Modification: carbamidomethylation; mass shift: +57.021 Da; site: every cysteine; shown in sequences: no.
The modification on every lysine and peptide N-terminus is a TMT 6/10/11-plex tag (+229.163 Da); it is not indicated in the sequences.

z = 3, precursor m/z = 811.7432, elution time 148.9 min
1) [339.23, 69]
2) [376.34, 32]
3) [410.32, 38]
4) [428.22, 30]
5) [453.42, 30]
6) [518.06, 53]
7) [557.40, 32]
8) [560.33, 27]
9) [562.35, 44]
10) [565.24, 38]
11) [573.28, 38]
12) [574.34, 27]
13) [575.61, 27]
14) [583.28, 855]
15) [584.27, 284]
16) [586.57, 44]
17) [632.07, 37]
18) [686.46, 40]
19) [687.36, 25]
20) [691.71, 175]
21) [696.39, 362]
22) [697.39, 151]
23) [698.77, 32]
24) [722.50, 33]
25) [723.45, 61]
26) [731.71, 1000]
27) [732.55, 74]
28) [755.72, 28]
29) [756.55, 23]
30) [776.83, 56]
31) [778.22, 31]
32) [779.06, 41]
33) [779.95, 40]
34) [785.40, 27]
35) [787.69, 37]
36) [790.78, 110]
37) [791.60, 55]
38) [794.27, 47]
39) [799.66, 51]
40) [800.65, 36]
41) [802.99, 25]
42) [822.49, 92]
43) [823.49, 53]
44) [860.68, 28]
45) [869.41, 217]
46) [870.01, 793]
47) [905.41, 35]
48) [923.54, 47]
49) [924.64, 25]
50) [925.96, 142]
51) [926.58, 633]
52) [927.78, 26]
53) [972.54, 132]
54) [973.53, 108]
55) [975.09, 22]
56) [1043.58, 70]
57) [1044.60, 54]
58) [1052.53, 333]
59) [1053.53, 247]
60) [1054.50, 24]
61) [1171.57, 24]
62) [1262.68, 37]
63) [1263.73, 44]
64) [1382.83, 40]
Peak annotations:
583.28 → y6+
696.39 → y7+ +I
972.54 → y9+ +YI
1043.58 → y10+ +A
1171.57 → y11+ +Q
586.57 → y11++
691.71 → y13++ +PI
560.33 → b3+ +NSE
723.45 → b4+ +Y
822.49 → b5+ +V
923.54 → b6+ +T
1052.53 → b7+ +E
1262.68 → b9+ +PI
731.71 → b11++ +QA
869.41 → b13++ +YI
925.96 → b14++ +I
584.27 → y6+ isotope
697.39 → y7+ isotope
823.49 → b5+ isotope
924.64 → b6+ isotope
1044.60 → y10+ isotope
1053.53 → b7+ isotope
Suggested sequence: NSEYVTEPIQAYIIPSGDAH
Match probability: 0.99
Runners-up: nothing close
Modified residues: only the fixed ones
Elemental formula: C106[13C]4H166N25[15N]O36
Precursor mass error: +0.6 ppm
Explained intensity: 59%
Cleavages seen: 10 of 19
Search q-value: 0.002
From protein: Xaa-Pro aminopeptidase 1 (XPNPEP1, Q9NQW7)
Protein positions: 19-38
Observed mass: 2432.208 Da

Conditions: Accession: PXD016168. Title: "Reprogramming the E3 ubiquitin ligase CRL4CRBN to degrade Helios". In terms of species, the sample is from Homo sapiens. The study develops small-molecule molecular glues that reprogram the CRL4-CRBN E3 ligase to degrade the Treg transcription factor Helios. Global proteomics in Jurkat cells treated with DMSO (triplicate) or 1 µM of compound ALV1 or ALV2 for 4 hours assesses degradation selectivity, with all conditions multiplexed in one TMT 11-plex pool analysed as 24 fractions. Urea lysis, reduction/alkylation, methanol/chloroform precipitation, LysC/trypsin digestion, TMT 11-plex labelling, high-pH reversed-phase fractionation into 24 pooled fractions; nanoLC 190 min gradient on Orbitrap Fusion Lumos. Experimental condition: run type: fraction series; strain: Jurkat; material: cells; health: T-cell acute lymphoblastic leukemia cell line; time: 4 hours; tmt channels: vehicle (DMSO) x3, ALV1 1 µM, ALV2 1 µM; fraction: 23. Peptides were generated by digestion with trypsin. The fragmentation method was CID, and the measurements were made on Orbitrap Fusion Lumos. MS2 resolution: low (0.5 m/z tolerance).